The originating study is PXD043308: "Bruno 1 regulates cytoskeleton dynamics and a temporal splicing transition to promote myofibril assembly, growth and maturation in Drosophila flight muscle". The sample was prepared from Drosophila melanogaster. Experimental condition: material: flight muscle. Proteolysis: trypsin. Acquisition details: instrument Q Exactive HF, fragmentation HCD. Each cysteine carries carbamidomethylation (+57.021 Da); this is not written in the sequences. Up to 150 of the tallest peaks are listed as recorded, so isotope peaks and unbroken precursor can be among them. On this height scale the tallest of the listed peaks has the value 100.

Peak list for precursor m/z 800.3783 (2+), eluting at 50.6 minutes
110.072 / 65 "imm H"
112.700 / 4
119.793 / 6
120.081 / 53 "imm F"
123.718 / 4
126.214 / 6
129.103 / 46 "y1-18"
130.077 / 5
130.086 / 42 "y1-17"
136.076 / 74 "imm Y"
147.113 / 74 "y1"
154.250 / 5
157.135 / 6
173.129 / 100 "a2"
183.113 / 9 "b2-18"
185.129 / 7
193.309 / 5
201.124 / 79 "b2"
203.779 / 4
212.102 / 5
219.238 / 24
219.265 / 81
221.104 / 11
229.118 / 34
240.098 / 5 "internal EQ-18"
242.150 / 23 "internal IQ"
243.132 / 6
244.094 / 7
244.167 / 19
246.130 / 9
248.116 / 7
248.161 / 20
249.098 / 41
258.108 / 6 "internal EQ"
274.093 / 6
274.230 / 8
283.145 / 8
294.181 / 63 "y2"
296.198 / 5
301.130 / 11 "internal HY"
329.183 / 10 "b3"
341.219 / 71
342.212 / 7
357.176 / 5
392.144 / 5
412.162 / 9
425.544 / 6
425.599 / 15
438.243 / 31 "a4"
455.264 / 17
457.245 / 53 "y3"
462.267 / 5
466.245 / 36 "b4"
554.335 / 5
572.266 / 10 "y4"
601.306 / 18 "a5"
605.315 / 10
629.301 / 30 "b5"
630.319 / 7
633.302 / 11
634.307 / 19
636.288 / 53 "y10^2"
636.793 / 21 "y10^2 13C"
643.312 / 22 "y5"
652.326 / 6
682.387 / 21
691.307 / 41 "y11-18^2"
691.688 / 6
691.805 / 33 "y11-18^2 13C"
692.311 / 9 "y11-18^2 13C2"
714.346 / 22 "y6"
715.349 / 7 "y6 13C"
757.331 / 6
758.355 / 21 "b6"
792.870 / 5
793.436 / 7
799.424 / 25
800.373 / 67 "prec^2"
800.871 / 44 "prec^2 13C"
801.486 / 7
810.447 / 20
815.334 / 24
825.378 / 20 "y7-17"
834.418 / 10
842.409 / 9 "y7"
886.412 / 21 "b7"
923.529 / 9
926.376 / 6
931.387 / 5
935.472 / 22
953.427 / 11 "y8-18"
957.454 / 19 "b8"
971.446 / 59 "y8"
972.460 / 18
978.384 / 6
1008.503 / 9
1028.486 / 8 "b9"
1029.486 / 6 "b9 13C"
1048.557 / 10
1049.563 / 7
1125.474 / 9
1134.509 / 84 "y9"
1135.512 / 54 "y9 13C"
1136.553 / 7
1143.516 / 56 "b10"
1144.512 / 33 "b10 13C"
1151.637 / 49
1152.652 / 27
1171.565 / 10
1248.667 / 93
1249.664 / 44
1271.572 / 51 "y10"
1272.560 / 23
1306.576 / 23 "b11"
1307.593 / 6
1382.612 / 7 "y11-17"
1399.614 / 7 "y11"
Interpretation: SIQHYEQAADYFK [almost certain, 99%]
Modifications: none
Error: +3.5 ppm
Explained intensity: 61%
Bond coverage: 11 of 12
From protein: Alpha-soluble NSF attachment protein (alphaSnap, Q23983)
Organism: Drosophila melanogaster
Measured neutral mass: 1598.742 Da